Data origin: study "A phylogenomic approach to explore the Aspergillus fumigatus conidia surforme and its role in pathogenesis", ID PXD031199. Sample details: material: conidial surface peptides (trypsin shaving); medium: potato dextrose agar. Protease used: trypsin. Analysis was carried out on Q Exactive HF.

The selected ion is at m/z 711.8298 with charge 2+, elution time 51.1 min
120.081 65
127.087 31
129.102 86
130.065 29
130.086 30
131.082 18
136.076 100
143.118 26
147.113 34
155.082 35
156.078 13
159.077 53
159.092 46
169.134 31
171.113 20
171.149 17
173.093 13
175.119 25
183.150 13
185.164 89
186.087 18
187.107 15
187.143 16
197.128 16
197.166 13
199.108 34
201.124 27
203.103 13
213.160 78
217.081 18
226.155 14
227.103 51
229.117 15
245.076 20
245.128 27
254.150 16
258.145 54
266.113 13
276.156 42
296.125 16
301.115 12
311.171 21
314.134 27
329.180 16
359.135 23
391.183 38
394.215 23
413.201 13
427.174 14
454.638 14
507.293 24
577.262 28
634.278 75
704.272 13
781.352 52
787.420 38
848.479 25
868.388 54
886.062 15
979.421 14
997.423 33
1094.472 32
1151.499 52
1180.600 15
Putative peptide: TGIGPESFGWDEK
Confidence in the match: 99%
Modified residues: none
Calculated monoisotopic mass: 1421.6463 Da
Precursor error: -0.9 ppm
Bond coverage: 11 of 12
Precursor neutral mass: 1421.645 Da
Identified fragments: {"129.102": "y1-H2O", "634.278": "y5", "120.081": "immonium F", "868.388": "y7", "258.145": "y2-H2O", "159.077": "b2", "1151.499": "y10", "781.352": "y6", "159.092": "immonium W", "276.156": "y2", "391.183": "y3", "147.113": "y1", "997.423": "y8", "1094.472": "y9", "130.086": "y1-NH3", "577.262": "y4", "314.134": "int. PES", "359.135": "int. GWD", "311.171": "b4-H2O", "131.082": "a2", "296.125": "int. PES-H2O", "329.180": "b4", "254.150": "b3-H2O", "979.421": "y8-H2O"}